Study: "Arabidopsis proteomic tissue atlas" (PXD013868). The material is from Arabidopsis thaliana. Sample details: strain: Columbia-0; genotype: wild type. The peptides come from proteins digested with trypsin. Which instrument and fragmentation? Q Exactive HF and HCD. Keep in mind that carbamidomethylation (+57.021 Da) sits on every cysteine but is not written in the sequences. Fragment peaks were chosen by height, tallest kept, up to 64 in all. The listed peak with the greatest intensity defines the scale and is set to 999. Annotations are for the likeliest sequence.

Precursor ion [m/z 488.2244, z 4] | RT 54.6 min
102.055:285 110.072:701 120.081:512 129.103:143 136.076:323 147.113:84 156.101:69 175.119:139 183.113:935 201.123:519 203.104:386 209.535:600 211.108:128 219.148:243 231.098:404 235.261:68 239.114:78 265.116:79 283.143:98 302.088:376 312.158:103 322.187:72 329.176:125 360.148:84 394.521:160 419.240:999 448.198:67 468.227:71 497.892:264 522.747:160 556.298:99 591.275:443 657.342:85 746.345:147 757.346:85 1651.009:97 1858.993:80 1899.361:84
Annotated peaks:
175.12,y(1) +R
322.19,y(2) +F
419.24,y(3) +P
556.30,y(4) +H
657.34,y(5) +T
329.18,y(5)²⁺
522.75,y(9)²⁺
591.28,y(10)²⁺ +H
394.52,y(10)³⁺
746.35,y(12)²⁺ +YF
497.89,y(12)³⁺
211.11,b(2)-H2O
312.16,b(3)-H2O
102.06,a(1)
201.12,a(2)
203.10,internal TE-CO
231.10,internal TE
239.11,internal TH
448.20,internal YFH
110.07,Imm-H
120.08,Imm-F
136.08,Imm-Y
Rank 1: EVTEYFHGNSETHPFR (0.99)
Calculated mass: 1948.8704 Da; Precursor mass error: -1.0 ppm; Backbone bonds with an ion: 8 of 15; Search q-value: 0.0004; Observed mass: 1948.868 Da; Residues the ladder does not order: E1-E4, Y5-F6, G8-E11